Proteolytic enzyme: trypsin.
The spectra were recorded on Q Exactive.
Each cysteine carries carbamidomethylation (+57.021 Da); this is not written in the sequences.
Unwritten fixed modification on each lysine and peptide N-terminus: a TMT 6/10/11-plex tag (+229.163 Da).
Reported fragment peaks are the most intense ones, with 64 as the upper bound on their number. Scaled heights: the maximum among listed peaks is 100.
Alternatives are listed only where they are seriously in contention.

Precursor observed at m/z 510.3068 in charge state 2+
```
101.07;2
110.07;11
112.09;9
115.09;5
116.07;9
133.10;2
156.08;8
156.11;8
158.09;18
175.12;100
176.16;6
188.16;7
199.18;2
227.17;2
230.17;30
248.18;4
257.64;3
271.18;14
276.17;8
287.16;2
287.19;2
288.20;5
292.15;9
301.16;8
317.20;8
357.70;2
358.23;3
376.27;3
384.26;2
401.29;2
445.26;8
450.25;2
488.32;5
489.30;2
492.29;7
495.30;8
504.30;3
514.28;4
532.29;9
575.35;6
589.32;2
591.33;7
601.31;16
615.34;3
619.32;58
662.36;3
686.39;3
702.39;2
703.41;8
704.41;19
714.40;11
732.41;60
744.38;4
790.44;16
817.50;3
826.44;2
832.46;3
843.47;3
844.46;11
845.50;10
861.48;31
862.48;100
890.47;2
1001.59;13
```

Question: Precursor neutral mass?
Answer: Result 1018.599 Da; calc: (m/z − 1.00728) × 2.

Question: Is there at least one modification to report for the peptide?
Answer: The answer is no.

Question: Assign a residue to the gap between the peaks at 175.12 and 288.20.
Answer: The match is leucine or isoleucine (L/I): gap 113.08, residue mass 113.08.

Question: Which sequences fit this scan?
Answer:
1. SQSSLIR (99%)

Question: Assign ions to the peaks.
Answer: 101.07 immonium Q; 112.09 immonium R-NH3; 158.09 y1-NH3; 175.12 y1; 199.18 int. LI-CO; 227.17 int. LI; 230.17 intact tag; 271.18 y2-NH3; 288.20 y2; 317.20 b1; 384.26 y3-NH3; 401.29 y3; 445.26 b2; 488.32 y4; 504.30 a3; 514.28 b3-H2O; 532.29 b3; 575.35 y5; 591.33 a4; 601.31 b4-H2O; 619.32 b4; 703.41 y6; 704.41 a5; 714.40 b5-H2O; 732.41 b5

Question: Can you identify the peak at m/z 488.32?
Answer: The ion y4 gives the peak at m/z 488.32; it corresponds to the last 4 residues (SLIR), charge 1+.

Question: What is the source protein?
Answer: Succinate-semialdehyde dehydrogenase (NEMVEDRAFT_v1g162370, A7RT61), residues 6 to 12.

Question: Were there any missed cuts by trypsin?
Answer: No missed cleavages.